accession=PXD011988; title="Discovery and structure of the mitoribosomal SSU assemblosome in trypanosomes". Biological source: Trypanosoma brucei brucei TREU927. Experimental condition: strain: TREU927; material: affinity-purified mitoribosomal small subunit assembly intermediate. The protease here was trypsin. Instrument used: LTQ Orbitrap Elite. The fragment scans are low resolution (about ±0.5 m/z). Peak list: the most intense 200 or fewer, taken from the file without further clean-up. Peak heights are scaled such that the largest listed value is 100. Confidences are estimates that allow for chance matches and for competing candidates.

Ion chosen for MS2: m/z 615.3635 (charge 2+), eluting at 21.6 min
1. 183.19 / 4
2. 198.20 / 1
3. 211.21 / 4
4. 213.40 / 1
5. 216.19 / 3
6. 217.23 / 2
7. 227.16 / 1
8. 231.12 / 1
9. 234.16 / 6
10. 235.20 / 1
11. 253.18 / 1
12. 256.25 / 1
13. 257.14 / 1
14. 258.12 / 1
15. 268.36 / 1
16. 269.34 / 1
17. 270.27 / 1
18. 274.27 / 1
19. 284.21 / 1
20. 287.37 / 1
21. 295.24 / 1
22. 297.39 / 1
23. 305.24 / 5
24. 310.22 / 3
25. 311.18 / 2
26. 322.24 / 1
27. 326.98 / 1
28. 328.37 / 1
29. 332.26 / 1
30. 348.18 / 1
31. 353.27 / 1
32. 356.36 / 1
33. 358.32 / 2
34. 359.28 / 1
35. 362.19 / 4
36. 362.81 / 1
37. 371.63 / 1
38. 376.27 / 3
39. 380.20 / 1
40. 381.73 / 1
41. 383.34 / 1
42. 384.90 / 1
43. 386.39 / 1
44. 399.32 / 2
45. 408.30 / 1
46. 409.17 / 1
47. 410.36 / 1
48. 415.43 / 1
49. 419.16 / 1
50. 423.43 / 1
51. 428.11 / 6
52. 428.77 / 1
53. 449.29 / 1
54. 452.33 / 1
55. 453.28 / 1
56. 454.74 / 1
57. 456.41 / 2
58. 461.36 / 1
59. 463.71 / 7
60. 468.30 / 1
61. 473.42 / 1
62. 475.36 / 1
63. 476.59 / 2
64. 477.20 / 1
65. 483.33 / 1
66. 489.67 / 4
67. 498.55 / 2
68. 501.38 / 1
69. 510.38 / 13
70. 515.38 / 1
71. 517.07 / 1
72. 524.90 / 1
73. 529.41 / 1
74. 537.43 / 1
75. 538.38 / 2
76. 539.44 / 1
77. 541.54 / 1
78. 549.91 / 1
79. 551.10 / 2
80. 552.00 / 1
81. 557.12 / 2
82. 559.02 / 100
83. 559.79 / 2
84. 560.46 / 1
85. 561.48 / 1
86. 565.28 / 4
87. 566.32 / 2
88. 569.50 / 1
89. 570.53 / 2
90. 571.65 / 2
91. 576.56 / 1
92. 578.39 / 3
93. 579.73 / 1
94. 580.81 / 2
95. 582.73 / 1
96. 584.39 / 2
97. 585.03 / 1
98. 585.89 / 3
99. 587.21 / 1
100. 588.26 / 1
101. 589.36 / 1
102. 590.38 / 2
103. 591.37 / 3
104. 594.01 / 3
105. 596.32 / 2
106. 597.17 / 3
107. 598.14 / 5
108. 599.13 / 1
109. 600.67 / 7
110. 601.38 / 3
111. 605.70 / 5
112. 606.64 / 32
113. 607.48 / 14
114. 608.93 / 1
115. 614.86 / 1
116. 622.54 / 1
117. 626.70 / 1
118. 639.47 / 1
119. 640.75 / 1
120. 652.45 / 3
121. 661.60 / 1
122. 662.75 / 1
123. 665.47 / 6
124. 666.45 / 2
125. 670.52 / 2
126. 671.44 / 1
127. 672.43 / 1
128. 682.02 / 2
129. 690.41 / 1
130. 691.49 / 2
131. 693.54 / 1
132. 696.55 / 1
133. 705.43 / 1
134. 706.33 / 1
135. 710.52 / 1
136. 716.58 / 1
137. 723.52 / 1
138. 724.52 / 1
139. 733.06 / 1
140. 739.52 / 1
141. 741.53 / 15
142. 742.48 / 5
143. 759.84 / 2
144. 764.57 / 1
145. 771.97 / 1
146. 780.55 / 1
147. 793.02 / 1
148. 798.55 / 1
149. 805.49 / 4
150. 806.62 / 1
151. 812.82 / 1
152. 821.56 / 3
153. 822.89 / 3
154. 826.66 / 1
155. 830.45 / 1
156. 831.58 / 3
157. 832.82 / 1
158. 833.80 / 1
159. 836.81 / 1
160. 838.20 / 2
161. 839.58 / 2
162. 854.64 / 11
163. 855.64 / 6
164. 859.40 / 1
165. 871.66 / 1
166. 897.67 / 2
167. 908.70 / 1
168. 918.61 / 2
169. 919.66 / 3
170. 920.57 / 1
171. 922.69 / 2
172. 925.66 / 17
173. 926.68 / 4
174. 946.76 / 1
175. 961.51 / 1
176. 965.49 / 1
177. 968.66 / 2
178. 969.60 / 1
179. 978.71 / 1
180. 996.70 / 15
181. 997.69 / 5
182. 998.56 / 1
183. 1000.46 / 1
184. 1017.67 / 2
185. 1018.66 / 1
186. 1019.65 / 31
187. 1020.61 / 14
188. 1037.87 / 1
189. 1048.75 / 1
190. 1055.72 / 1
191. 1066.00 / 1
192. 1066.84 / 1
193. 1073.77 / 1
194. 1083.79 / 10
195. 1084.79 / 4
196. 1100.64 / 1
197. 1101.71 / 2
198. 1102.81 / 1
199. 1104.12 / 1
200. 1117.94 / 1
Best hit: RLEGLTALAASK, almost certain
PTMs: none | Theoretical neutral mass: 1228.7139 Da | Precursor error: -1.2 ppm | Backbone bonds with an ion: 6 of 11 | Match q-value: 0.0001 | From protein: Uncharacterized protein (Tb05.45E22.690, Q57Z13) | Location: 280-291 | Organism: Trypanosoma brucei | Observed mass: 1228.712 Da
Fragment assignments:
precursor-H2O^2+ 606.64
b9 925.66
b10 996.70
b7 741.53
b8 854.64
b11 1083.79
y2 234.16
b8 13C 855.64
b10 13C 997.69
y3 305.24
b7 13C 742.48
b11 13C 1084.79
b9 13C 926.68
y9 831.58
y2-H2O 216.19
y4 376.27
b6-H2O 652.45
a10 968.66
b3 399.32